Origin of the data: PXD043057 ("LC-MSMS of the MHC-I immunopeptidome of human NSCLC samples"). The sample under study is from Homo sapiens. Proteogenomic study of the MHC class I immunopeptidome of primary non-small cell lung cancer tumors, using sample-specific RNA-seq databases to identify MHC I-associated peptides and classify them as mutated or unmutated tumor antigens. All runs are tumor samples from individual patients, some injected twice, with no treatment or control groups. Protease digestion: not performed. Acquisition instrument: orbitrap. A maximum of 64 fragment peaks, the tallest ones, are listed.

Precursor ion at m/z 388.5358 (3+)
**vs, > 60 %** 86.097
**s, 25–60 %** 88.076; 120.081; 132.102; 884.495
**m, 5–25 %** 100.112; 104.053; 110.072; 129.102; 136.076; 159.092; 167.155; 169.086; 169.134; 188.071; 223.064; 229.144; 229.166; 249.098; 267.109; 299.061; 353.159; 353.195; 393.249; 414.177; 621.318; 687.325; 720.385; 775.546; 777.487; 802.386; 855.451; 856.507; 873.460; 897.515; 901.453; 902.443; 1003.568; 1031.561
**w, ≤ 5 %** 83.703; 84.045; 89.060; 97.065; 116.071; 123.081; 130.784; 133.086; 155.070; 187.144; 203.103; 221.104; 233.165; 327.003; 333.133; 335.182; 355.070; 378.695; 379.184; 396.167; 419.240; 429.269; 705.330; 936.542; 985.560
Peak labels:
86.097: L/I immonium
132.102: y1
120.081: F immonium
104.053: M immonium
873.460: a7
110.072: H immonium
249.098: b2-H2O
136.076: Y immonium
267.109: b2
802.386: b6
901.453: b7
687.325: b5-H2O
414.177: b3
396.167: b3-H2O
84.045: E-H2O immonium
705.330: b5
Leading candidate: EHFKYPVMI
Certainty: firm, 99%
Lower-ranked matches: none in contention
Mass error: +0.9 ppm
Bonds covered: 6 of 8
Protein: Mitochondrial enolase superfamily member 1 (ENOSF1, Q7L5Y1)
Protein's organism: Homo sapiens
Neutral mass: 1162.586 Da